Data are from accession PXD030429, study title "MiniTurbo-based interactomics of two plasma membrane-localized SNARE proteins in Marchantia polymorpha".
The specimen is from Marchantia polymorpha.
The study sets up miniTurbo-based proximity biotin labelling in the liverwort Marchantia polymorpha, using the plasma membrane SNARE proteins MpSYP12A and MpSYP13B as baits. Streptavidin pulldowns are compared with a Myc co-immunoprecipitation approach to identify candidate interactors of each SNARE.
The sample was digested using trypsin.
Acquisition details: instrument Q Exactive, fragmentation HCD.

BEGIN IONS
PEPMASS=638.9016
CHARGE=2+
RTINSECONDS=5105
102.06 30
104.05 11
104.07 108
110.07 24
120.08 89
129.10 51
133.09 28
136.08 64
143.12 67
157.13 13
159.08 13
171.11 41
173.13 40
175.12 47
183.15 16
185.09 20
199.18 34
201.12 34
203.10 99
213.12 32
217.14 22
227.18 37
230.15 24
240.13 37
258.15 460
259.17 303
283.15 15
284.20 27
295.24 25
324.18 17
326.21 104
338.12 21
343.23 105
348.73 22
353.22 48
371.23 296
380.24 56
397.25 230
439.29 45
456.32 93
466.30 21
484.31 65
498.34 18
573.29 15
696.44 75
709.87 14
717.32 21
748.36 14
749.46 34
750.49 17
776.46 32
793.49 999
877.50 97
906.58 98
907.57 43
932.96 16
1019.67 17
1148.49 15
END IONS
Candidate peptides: {"SGLLLPPTPILR": 0.99}
Modifications: none
Elemental formula: C60H105N15O15
Precursor mass error: -2.2 ppm
Bond coverage: 6 of 11
Measured neutral mass: 1275.789 Da
Order taken from the database: S1-L3, P7-T8, P9-L11
Labelled peaks:
y(1)	175.12
y(4)	498.34
y(6)	696.44
y(6)^2+	348.73
y(7)	793.49
y(7)^2+	397.25
y(8)	906.58
y(9)	1019.67
b(3)	258.15
b(4)	371.23
b(5)	484.31
y(7)-NH3	776.46
b(3)-H2O	240.13
b(4)-H2O	353.22
b(5)-H2O	466.30
a(3)	230.15
a(4)	343.23
a(5)	456.32
internal GL-CO	143.12
internal GL	171.11
internal LL-CO	199.18
internal LL	227.18
internal GLL	284.20